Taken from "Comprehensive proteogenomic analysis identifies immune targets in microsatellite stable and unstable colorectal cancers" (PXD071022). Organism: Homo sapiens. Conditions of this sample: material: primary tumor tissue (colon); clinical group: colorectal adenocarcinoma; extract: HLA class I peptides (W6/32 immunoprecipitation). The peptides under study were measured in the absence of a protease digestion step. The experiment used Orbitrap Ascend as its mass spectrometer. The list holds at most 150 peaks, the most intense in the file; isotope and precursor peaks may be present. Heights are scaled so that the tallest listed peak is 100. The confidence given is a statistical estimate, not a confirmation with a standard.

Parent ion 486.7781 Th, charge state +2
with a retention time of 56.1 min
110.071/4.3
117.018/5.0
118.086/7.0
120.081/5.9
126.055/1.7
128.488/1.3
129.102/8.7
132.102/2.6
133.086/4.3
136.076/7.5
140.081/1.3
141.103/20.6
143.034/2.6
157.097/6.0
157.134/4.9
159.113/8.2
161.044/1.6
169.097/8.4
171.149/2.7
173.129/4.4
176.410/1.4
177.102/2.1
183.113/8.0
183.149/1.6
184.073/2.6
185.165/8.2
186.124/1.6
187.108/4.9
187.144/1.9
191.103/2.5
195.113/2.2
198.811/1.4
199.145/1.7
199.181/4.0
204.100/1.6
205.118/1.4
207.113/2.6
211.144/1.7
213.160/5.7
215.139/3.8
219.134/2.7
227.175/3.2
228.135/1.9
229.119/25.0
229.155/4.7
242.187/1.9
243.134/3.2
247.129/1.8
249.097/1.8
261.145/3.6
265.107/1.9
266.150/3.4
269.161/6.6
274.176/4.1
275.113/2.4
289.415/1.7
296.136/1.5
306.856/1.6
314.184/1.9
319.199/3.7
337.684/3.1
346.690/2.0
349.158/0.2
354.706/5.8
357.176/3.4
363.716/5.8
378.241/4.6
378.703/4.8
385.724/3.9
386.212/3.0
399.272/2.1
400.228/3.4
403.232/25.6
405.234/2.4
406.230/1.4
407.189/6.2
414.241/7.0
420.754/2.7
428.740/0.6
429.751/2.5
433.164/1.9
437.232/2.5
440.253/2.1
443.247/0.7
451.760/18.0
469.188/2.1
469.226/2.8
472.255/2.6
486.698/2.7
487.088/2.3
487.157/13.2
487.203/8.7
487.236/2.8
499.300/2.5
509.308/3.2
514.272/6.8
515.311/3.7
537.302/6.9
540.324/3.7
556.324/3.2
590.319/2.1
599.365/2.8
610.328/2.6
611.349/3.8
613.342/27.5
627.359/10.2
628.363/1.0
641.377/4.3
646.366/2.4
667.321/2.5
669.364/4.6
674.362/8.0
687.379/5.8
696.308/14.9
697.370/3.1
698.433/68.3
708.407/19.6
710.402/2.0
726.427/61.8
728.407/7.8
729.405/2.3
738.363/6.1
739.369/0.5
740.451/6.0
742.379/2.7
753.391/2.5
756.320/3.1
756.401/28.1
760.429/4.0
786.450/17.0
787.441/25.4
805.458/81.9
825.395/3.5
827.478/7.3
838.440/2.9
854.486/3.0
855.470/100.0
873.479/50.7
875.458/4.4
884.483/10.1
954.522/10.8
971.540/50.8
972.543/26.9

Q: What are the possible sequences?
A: VSGRVNLEV [almost certain]

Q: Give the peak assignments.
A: y1 118.086, y2 247.129, y7 786.450, y8 873.479, b2 187.108, b4 400.228, b5 499.300, b6 613.342, b7 726.427, b7++ 363.716, b8 855.470, y2-H2O 229.119, b2-H2O 169.097, b8-NH3 838.440, a2 159.113, a7 698.433, a8 827.478, prec 972.543, int NLE 357.176
Apparently also in the isolation window: APPPATAVHL, 2+, precursor 487.28. Ions: y1 132.102, b3 266.150, y2 269.161, y6 611.349, y7 708.407, y8 805.458